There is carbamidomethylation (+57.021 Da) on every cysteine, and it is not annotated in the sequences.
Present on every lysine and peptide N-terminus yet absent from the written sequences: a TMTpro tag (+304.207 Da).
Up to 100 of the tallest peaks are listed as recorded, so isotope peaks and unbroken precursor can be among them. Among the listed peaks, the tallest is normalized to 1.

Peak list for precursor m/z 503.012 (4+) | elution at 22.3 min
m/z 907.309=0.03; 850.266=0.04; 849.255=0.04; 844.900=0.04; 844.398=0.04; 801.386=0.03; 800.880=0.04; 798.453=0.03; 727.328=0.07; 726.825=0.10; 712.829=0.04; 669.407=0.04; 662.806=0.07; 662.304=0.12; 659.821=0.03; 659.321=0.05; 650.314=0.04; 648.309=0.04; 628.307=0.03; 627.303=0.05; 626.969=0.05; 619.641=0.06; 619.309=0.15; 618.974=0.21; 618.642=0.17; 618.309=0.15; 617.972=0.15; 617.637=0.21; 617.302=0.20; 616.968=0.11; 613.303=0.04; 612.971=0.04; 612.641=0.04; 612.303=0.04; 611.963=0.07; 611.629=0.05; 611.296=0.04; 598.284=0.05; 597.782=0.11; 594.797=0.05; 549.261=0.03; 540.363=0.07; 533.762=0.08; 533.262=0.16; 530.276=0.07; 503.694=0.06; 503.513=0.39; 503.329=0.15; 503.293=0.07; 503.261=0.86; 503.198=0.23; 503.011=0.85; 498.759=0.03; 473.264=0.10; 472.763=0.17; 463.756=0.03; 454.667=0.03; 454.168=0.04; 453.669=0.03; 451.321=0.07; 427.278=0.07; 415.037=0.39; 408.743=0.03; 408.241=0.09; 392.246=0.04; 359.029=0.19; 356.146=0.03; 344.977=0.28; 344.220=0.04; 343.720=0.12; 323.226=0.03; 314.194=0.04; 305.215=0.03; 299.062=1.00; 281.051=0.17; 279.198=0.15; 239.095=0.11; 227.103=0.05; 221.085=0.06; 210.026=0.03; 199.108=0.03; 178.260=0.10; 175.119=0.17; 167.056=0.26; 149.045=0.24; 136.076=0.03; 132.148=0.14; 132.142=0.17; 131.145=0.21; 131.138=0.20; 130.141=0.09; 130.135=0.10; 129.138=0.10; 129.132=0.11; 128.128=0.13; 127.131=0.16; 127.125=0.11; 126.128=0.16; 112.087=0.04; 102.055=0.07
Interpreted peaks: y1 +R at 175.119, y4++ +LLR at 279.198, y5++ +E at 343.720, y6++ +E at 408.241, y7++ +E at 472.763, y8++ +D at 530.276, y9++ +E at 594.797, y10++ +E at 659.321, b1 +S at 392.246, b7++ at 533.262, b8++ +E at 597.782, b9++ +E at 662.304, b10++ +E at 726.825, y2-NH3 at 314.194, y3-NH3 at 427.278, y4-NH3 at 540.363, y5-NH3 at 669.407, y6-NH3 at 798.453, y7-H2O++ at 463.756, y10-H2O++ at 650.314, y13-NH3++ at 800.880, p-NH3++++ at 498.759, p++++ at 503.011, immonium E at 102.055, immonium R-NH3 at 112.087, whole tag at 305.215, reporter ion at 126.128, reporter ion at 127.125, reporter ion at 127.131, reporter ion at 128.128, reporter ion at 129.132, reporter ion at 129.138, reporter ion at 130.135, reporter ion at 130.141, reporter ion at 131.138, reporter ion at 131.145, reporter ion at 132.142, reporter ion at 132.148, y5++ iso1 at 344.220, y6++ iso1 at 408.743, y7++ iso1 at 473.264, p++++ iso1 at 503.261, p++++ iso2 at 503.513, b7++ iso1 at 533.762, b8++ iso1 at 598.284, y10++ iso1 at 659.821, b9++ iso1 at 662.806, b10++ iso1 at 727.328, y13-NH3++ iso1 at 801.386
Candidate: SSGREEDEEELLRR (99%)
Chemical formula: C75[13C]7H138N24[15N]2O32
Backbone bonds with an ion: 9 of 13
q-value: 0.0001

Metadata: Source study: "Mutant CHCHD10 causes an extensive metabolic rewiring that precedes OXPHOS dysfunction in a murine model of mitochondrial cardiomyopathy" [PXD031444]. The specimen is from Mus musculus. Sample conditions: material: heart. The enzyme used for digestion was trypsin. Measured on Orbitrap Fusion Lumos (HCD).